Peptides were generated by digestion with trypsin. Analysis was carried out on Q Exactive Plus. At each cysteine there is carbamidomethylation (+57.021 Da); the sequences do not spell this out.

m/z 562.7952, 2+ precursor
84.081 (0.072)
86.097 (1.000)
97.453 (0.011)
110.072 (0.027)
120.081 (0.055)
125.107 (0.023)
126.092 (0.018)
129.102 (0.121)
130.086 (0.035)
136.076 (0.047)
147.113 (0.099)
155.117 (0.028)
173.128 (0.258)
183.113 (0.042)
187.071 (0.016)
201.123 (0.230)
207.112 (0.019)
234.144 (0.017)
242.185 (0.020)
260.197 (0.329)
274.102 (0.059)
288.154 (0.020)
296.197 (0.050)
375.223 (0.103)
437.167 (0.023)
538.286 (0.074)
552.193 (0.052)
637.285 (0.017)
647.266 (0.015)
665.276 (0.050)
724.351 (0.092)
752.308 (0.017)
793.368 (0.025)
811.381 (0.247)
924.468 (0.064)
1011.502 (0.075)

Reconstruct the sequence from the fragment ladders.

Precursor (2+) at m/z 562.7952: neutral mass 1123.576 Da.

The y ladder begins at 19.018 (water plus a proton) and is read from the C-terminus:
y1 147.113: +128.095 = K
y2 260.197: +113.084 = L/I
y3 375.223: +115.026 = a gap consistent with D
y4 538.286: +163.063 = Y
y? 724.351: +186.065 = a gap (could be W, or A + D, or E + G, in either order)
y? 811.381: +87.030 = S
y? 924.468: +113.087 = L/I
y? 1011.502: +87.034 = S
What remains between the final y ion and the whole peptide (MH+)? 113.08 = L/I

Partial sequence: LSLS{186.065}Y{115.026}LK. L is written for L/I.

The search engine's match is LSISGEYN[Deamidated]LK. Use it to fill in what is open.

- GE: calculated 186.064, observed 186.065
- N[Deamidated]: calculated 115.027, observed 115.026
Whole peptide: calculated 1123.576 Da, measured 1123.576.

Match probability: 0.99
Peak labels: 84.081 imm(K-NH3), 86.097 imm(L/I), 129.102 y1-H2O, 130.086 y1-NH3, 136.076 imm(Y), 147.113 y1, 173.128 a2, 183.113 b2-H2O, 187.071 internal GE, 201.123 b2, 242.185 y2-H2O, 260.197 y2, 274.102 internal SGE, 288.154 internal SIS, 296.197 b3-H2O, 375.223 y3, 437.167 internal SGEY, 538.286 y4, 724.351 y6, 793.368 y7-H2O, 811.381 y7, 924.468 y8, 1011.502 y9